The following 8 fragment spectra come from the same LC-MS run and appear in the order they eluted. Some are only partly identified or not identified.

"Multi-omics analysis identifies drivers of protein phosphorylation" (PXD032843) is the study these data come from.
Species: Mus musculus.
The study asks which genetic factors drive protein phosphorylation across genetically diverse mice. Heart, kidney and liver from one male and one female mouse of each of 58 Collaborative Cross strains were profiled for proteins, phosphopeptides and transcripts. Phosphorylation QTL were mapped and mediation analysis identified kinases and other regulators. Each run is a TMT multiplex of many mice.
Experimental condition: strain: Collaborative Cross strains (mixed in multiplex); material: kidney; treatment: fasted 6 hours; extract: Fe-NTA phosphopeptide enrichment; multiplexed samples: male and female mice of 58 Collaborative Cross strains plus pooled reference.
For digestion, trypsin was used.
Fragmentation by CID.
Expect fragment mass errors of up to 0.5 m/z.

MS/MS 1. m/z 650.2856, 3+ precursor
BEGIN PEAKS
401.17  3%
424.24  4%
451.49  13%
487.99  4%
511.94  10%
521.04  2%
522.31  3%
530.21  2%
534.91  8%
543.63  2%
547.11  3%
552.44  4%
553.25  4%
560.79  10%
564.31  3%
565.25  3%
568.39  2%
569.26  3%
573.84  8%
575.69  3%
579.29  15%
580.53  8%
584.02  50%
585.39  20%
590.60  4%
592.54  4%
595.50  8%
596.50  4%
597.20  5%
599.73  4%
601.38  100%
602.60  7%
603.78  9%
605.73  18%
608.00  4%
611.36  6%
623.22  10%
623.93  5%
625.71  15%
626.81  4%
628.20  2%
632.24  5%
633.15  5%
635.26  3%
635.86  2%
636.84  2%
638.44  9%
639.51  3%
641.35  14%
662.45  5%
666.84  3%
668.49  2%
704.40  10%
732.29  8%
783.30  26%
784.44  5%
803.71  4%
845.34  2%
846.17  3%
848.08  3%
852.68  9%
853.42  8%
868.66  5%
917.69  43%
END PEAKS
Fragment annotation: y3 (401.17) | y4 (530.21) | y6 (704.40) | b6 (845.34) | b10++ (623.22) | b14++ (852.68) | b15++ (917.69)
Proposed peptide: (tmtpro)-SASS(ph)GAEGDVSSEREP, 0.40; or (tmtpro)-SAS(ph)SGAEGDVSSEREP, 0.35; or (tmtpro)-S(ph)ASSGAEGDVSSEREP, 0.15; or (tmtpro)-SASSGAEGDVSS(ph)EREP, 0.05
The doubt is over which residue is modified.
Organism: Mus musculus

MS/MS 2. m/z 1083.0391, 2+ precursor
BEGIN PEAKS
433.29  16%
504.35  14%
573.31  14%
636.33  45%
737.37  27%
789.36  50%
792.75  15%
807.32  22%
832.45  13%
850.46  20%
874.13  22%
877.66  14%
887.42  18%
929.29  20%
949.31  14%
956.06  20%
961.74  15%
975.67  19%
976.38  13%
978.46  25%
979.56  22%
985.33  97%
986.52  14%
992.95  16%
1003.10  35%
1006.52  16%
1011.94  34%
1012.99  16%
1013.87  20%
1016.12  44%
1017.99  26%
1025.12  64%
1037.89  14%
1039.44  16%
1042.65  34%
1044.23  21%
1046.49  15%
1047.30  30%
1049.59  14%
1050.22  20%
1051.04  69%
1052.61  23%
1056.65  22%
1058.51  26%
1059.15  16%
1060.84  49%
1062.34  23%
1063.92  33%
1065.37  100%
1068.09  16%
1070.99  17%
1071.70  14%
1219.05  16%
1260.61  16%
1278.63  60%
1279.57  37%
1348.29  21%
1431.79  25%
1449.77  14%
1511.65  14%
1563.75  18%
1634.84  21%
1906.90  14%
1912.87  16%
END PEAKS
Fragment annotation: y5 (636.33) | y6 (737.37) | y7 (850.46) | y9 (978.46) | y10 (1049.59) | y13 (1278.63) | b1 (433.29) | b2 (504.35) | b5 (887.42) | y7-H2O (832.45) | y13-H2O (1260.61) | y16-H3PO4 (1563.75) | y17-H3PO4 (1634.84) | b3-H3PO4 (573.31) | b5-H3PO4 (789.36) | b13-H3PO4 (1431.79) | b13-H2O (1511.65) | y13 isotope (1279.57)
Proposed peptide: (tmtpro)-QAS(ph)TDAGTAGALTPQHVR, 0.85; or (tmtpro)-QAST(ph)DAGTAGALTPQHVR, 0.15
The doubt is over which residue is modified.
Monoisotopic mass: 2164.0599 Da | Organism: Mus musculus

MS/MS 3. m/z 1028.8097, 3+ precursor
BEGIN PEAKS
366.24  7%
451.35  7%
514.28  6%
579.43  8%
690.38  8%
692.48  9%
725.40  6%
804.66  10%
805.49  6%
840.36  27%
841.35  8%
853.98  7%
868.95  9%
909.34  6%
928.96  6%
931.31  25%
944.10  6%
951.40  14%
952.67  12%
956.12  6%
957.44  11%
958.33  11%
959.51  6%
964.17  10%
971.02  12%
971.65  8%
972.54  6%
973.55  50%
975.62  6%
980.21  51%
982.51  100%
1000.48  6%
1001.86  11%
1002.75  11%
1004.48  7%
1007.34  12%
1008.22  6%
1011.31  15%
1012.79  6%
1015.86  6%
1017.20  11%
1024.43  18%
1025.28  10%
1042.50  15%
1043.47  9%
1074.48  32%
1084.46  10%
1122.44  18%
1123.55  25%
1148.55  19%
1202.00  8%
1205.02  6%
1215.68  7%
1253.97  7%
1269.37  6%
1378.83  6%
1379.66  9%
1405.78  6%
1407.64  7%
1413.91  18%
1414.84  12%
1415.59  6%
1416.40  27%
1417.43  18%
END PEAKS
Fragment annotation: y1 (451.35) | y2 (579.43) | y3 (692.48) | y5 (957.44) | y7 (1215.68) | y8 (1378.83) | y11++ (868.95) | b3 (725.40) | b4 (840.36) | b5 (1007.34) | b6 (1122.44) | b11++ (853.98) | y15-H3PO4++ (1074.48) | b5-H3PO4 (909.34) | b6-H3PO4 (1024.43) | b13-H3PO4++ (951.40) | b14-H3PO4++ (1015.86) | b15-H3PO4++ (1084.46) | b17-H3PO4++ (1205.02) | b4 isotope (841.35) | b5 isotope (1008.22) | b6-H3PO4 isotope (1025.28)
Proposed peptide: (tmtpro)-YQEDS(ph)DPERSDYEEHQLQK(tmtpro), 0.70; or (tmtpro)-YQEDSDPERS(ph)DYEEHQLQK(tmtpro), 0.25
The doubt is over which residue is modified.
Organism: Mus musculus

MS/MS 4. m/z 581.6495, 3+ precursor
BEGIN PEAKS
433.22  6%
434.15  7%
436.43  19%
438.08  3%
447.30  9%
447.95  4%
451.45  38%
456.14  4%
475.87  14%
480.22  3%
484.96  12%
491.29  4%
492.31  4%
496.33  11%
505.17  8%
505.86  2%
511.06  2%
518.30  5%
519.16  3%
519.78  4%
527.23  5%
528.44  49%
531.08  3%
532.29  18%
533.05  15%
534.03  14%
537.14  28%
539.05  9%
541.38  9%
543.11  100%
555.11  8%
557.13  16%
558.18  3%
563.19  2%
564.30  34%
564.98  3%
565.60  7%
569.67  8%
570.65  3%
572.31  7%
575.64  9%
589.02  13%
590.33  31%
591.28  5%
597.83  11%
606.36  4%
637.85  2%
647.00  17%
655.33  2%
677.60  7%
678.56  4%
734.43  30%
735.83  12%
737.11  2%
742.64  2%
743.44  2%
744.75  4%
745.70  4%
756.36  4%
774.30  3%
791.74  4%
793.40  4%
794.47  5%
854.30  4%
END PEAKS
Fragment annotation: y1 (451.45) | y2 (564.30) | y4 (734.43) | y5++ (436.43) | y7++ (528.44) | b6++ (505.17) | b9++ (647.00) | b5-H3PO4 (774.30) | b6-H3PO4++ (456.14) | b6-H2O++ (496.33) | b7-H3PO4++ (484.96) | b8-H3PO4++ (541.38) | b9-H3PO4++ (597.83) | b8++ or b3-H3PO4 (590.33) | prec-H2O+++ (575.64)
Proposed peptide: (tmtpro)-ESS(ph)PSHGLLK(tmtpro), 0.75; or (tmtpro)-ES(ph)SPSHGLLK(tmtpro), 0.15; or (tmtpro)-ESSPS(ph)HGLLK(tmtpro), 0.05
The doubt is over which residue is modified.
Organism: Mus musculus

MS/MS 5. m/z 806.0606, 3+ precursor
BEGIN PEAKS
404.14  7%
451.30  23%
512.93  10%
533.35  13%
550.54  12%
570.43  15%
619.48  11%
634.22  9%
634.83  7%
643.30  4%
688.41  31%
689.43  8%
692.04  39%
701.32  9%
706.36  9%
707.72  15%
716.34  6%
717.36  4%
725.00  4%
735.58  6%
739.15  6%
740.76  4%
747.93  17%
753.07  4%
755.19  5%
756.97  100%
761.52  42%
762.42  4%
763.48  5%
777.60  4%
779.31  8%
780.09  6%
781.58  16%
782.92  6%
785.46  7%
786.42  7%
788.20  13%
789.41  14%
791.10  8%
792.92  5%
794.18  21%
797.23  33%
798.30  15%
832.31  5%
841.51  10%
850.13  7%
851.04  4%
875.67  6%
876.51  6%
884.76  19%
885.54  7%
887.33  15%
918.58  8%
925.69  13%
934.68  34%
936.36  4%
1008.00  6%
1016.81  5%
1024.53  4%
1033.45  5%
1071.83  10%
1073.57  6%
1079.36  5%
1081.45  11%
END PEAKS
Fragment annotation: y1 (451.30) | y2 (550.54) | b2 (533.35) | b4 (701.32) | b6 (1024.53) | b6++ (512.93) | b7++ (570.43) | b8++ (634.22) | b9++ (692.04) | y3-H3PO4 (619.48) | y4-H3PO4 (706.36) | y10-H3PO4++ (716.34) | b12-H2O++ (841.51) | b14-H3PO4++ (934.68) | b13-H3PO4++ or y12-H2O++ (884.76) | b5 or y5-H2O (887.33)
Proposed peptide: (tmtpro)-VEPAWHDQDETSS(ph)VK(tmtpro), 0.70; or (tmtpro)-VEPAWHDQDETS(ph)SVK(tmtpro), 0.25
The doubt is over which residue is modified.
Organism: Mus musculus

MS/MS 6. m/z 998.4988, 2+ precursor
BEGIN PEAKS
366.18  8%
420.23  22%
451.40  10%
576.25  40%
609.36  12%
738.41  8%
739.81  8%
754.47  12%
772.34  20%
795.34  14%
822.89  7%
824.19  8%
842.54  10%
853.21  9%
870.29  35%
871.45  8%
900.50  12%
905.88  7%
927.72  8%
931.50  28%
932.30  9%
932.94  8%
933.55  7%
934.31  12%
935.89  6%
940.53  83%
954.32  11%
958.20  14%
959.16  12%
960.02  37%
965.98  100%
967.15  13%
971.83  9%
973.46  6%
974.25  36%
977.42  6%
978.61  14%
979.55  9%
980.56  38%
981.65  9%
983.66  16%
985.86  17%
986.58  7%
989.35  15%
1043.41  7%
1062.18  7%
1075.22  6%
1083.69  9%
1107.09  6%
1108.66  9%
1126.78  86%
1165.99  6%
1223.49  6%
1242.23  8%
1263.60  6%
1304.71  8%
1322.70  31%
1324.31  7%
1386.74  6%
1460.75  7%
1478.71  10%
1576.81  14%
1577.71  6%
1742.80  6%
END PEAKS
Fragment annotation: y1 (451.40) | y3 (609.36) | y4 (738.41) | y5 (795.34) | y8 (1126.78) | y10 (1322.70) | y12 (1576.81) | b1 (420.23) | b5 (870.29) | y8-H2O (1108.66) | y10-H2O (1304.71) | y12-H3PO4 (1478.71) | y12-H3PO4++ (739.81) | b3-H3PO4 (576.25) | b5-H3PO4 (772.34) | a5 (842.54) | prec-H2O++ (989.35) | b5 isotope (871.45) | y12 isotope (1577.71)
Proposed peptide: (tmtpro)-DSS(ph)PVPSFGEGTK(tmtpro), 0.85; or (tmtpro)-DS(ph)SPVPSFGEGTK(tmtpro), 0.10
The doubt is over which residue is modified.
Monoisotopic mass: 1994.9847 Da | Organism: Mus musculus

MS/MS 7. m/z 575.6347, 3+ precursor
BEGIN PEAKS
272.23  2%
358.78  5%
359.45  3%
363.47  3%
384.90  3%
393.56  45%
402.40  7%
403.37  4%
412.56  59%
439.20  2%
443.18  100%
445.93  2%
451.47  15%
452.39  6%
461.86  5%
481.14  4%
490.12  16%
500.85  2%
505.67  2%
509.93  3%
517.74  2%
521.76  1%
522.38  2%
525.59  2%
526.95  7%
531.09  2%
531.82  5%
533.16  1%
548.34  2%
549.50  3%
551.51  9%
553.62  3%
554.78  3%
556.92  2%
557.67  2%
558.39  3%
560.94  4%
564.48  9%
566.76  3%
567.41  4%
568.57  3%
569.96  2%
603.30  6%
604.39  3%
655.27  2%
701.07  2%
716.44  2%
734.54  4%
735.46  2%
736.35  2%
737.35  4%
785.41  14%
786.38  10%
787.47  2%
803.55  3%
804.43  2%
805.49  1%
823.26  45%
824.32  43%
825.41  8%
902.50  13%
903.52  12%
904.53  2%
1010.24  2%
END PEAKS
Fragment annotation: y5 (655.27) | y7 (823.26) | y7++ (412.56) | y8++ (461.86) | b3 (603.30) | b5 (803.55) | b6 (902.50) | b6++ (451.47) | b5-H2O (785.41)
Proposed peptide: (tmtpro)-LANISVPASES(ph)PR, 0.90; or (tmtpro)-LANISVPAS(ph)ESPR, 0.05
The doubt is over which residue is modified.
Monoisotopic mass: 1723.8831 Da | Organism: Mus musculus

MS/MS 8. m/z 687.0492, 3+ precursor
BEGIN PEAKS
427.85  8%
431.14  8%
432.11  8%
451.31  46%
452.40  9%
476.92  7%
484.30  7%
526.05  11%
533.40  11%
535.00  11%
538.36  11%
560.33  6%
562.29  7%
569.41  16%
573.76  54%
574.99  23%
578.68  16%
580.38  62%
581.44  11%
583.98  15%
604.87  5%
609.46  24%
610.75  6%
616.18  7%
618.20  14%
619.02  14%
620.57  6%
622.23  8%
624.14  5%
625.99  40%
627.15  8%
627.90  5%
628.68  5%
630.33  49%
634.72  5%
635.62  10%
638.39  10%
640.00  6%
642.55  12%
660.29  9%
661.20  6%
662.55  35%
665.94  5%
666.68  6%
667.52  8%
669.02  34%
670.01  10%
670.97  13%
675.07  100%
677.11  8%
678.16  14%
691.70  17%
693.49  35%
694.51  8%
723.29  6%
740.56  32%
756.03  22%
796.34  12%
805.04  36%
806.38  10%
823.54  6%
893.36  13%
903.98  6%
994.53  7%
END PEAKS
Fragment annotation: y1 (451.31) | y2 (580.38) | y3 (693.49) | y6 (994.53) | y8++ (619.02) | b4 (823.54) | b5++ (476.92) | b6++ (533.40) | b7++ (583.98) | b10++ (740.56) | b11++ (805.04) | y2-H2O (562.29) | b5-H3PO4++ (427.85) | b6-H3PO4++ (484.30) | b7-H3PO4++ (535.00) | b8-H3PO4++ (578.68) | b9-H2O++ (675.07) | b10-H3PO4++ (691.70) | b11-H3PO4++ (756.03) | y1 isotope (452.40) | y2 isotope (581.44) | y3 isotope (694.51)
Proposed peptide: (tmtpro)-LS(ph)THELTSLLEK(tmtpro), 0.70; or (tmtpro)-LST(ph)HELTSLLEK(tmtpro), 0.25
The doubt is over which residue is modified.